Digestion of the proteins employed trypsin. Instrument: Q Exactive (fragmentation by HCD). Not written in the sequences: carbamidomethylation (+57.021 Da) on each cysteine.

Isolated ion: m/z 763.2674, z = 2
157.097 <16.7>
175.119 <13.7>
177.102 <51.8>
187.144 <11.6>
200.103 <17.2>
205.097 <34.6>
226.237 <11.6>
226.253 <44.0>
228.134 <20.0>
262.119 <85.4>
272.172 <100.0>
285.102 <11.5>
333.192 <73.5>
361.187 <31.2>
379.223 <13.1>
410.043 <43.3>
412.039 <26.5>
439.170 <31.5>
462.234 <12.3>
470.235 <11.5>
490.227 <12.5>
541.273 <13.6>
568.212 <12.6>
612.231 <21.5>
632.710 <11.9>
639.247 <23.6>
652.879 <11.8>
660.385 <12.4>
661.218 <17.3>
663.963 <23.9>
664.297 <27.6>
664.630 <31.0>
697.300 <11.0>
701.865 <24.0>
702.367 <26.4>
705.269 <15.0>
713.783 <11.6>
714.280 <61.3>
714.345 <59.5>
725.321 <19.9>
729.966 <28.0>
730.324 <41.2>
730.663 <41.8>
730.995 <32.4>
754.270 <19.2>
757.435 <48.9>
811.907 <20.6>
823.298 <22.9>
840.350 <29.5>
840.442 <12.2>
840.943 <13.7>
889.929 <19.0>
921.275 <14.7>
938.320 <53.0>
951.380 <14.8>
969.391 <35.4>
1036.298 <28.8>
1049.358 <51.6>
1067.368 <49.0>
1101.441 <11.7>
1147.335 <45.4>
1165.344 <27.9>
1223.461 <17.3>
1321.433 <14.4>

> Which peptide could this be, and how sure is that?
GFGVEDS(+79.97)DAES(+79.97)PR
Posterior probability: 99%

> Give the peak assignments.
175.119 is y1, 272.172 is y2, 439.170 is y3, 568.212 is y4, 639.247 is y5, 754.270 is y6, 921.275 is y7, 1036.298 is y8, 1165.344 is y9, 632.710 is y10 2+, 1321.433 is y11, 661.218 is y11 2+, 205.097 is b2, 262.119 is b3, 361.187 is b4, 490.227 is b5, 470.235 is y4-H3PO4, 541.273 is y5-H3PO4, 823.298 is y7-H3PO4, 938.320 is y8-H3PO4, 1067.368 is y9-H3PO4, 1147.335 is y9-H2O, 1223.461 is y11-H3PO4, 612.231 is y11-H3PO4 2+, 177.102 is a2, 333.192 is a4, 462.234 is a5, 714.280 is parent-H3PO4 2+, 157.097 is int GV

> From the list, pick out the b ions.
b2, b3, b4 and b5.